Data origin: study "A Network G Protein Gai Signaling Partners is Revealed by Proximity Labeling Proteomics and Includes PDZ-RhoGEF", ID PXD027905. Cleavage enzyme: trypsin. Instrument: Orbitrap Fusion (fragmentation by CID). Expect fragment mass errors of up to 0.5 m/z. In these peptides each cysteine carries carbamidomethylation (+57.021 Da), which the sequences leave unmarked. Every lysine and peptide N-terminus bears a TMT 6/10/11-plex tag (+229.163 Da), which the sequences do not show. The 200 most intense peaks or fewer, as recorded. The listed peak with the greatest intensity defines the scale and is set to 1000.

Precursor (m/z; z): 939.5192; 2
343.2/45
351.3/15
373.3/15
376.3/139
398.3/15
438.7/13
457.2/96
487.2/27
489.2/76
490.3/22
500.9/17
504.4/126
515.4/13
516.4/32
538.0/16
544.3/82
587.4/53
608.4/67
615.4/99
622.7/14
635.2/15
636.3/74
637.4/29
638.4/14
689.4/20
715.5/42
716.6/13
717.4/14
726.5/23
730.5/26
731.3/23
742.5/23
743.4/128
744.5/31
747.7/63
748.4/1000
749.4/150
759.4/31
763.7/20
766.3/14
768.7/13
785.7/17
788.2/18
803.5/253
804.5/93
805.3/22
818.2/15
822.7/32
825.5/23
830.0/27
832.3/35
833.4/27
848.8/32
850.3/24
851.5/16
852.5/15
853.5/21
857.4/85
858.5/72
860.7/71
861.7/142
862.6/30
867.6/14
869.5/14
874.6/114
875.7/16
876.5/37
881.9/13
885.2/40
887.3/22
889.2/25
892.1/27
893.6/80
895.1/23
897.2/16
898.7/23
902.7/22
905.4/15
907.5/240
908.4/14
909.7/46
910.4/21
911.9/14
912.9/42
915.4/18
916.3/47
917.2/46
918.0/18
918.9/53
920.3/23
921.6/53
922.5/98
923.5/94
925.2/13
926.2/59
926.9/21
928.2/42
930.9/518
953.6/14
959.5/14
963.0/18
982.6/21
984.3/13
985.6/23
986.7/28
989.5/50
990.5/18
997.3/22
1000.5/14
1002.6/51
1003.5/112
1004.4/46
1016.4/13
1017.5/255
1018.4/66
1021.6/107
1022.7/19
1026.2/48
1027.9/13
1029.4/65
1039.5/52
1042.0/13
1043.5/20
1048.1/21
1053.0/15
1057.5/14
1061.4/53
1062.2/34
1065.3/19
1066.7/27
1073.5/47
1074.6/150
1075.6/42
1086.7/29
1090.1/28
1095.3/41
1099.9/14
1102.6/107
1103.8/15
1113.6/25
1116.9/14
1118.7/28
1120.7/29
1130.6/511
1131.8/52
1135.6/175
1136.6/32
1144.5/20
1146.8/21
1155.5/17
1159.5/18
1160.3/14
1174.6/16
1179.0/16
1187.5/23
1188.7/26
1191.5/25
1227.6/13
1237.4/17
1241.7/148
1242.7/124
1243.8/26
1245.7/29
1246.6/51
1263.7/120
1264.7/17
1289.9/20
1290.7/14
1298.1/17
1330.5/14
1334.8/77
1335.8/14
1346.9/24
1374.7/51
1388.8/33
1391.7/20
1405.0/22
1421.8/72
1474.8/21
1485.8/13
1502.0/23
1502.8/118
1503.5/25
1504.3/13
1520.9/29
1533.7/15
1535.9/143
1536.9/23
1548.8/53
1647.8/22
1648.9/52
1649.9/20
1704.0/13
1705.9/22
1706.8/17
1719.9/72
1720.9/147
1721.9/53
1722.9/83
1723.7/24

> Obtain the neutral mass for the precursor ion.
1877.024 Da, i.e. (m/z − 1.00728) × 2.

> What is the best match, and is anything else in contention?
1. LNSAQNCLPFQK (99%)

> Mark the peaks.
376.3 is y1, 504.4 is y2, 748.4 is y4, 861.7 is y5, 1021.6 is y6, 1135.6 is y7, 1263.7 is y8, 1334.8 is y9, 1421.8 is y10, 1535.9 is y11, 343.2 is b1, 457.2 is b2, 544.3 is b3, 615.4 is b4, 743.4 is b5, 857.4 is b6, 1017.5 is b7, 1130.6 is b8, 1374.7 is b10, 1502.8 is b11, 730.5 is y4-H2O, 726.5 is b5-NH3, 1113.6 is b8-NH3, 516.4 is a3, 587.4 is a4, 715.5 is a5, 989.5 is a7, 1102.6 is a8, 1474.8 is a11, 930.9 is parent-H2O++, 744.5 is b5 isotope, 749.4 is y4 isotope, 862.6 is y5 isotope, 1018.4 is b7 isotope, 1022.7 is y6 isotope, 1136.6 is y7 isotope, 1264.7 is y8 isotope, 1335.8 is y9 isotope, 1536.9 is y11 isotope

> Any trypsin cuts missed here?
No site was missed.

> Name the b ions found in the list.
b1, b2, b3, b4, b5, b6, b7, b8, b10 and b11.

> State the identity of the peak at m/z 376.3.
m/z 376.3, ion y1, the last residue (K), charge 1+.

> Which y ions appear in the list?
y1, y2, y4, y5, y6, y7, y8, y9, y10 and y11.